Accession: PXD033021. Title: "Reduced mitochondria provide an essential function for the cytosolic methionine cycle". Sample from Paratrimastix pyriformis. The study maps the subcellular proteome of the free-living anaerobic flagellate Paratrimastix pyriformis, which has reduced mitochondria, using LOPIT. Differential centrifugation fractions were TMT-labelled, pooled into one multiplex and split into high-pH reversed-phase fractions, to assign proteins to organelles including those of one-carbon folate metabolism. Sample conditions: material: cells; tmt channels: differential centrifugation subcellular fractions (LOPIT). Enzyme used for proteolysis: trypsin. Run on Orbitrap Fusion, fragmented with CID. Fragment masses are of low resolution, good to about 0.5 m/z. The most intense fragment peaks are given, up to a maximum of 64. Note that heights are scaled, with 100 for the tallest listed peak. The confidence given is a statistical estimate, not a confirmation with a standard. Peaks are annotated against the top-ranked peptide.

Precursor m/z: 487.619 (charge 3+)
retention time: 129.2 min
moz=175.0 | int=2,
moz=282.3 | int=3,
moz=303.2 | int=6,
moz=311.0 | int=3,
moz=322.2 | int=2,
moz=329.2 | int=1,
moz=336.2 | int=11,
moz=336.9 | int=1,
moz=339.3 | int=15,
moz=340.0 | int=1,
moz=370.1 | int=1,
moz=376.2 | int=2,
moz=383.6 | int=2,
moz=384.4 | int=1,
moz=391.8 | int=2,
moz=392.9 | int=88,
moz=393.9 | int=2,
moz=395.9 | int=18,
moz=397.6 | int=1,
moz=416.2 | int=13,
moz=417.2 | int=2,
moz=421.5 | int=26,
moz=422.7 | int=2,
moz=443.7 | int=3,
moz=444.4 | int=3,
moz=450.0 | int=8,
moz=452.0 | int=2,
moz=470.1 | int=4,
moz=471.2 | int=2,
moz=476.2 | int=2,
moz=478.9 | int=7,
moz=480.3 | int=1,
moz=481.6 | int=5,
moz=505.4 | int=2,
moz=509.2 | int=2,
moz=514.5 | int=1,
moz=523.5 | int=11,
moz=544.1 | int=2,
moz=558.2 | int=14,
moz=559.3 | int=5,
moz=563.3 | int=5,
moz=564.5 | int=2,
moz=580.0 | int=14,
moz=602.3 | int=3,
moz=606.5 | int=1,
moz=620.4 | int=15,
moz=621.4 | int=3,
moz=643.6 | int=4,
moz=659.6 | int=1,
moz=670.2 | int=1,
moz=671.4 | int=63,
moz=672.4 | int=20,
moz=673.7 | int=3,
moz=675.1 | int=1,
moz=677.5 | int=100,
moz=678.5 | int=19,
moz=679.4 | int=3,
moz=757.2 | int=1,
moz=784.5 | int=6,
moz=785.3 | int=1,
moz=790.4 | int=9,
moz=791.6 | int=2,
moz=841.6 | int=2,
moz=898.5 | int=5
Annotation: 175.0 (y1 +R) | 303.2 (y2 +Q) | 416.2 (y3 +I) | 563.3 (y4 +F) | 282.3 (y4++) | 620.4 (y5 +G) | 677.5 (y6 +G) | 339.3 (y6++) | 790.4 (y7 +L) | 395.9 (y7++) | 444.4 (b2 +(tmt)-VN(deam)) | 558.2 (b3 +N) | 671.4 (b4 +L) | 336.2 (b4++) | 784.5 (b5 +L) | 392.9 (b5++) | 421.5 (b6++ +G) | 898.5 (b7 +G) | 450.0 (b7++) | 523.5 (b8++ +F) | 580.0 (b9++ +I) | 417.2 (y3 iso1) | 559.3 (b3 iso1) | 564.5 (y4 iso1) | 621.4 (y5 iso1) | 672.4 (b4 iso1) | 678.5 (y6 iso1) | 791.6 (y7 iso1)
Peptide candidates:
- (tmt)-VN(deam)NLLGGFIQR (confidence 0.85)
- (tmt)-VNN(deam)LLGGFIQR (confidence 0.15)
Modified residues: a TMT 6/10/11-plex tag on the N-terminus and deamidation on N2
Molecular formula: C63[13C]4H110N17[15N]O18
Explained intensity: 86%
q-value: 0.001
From protein: DNA helicase (PAPYR_5678, A0ABQ8ULA4)
Protein positions: 1230-1240
Order not shown by the fragments: V1-N2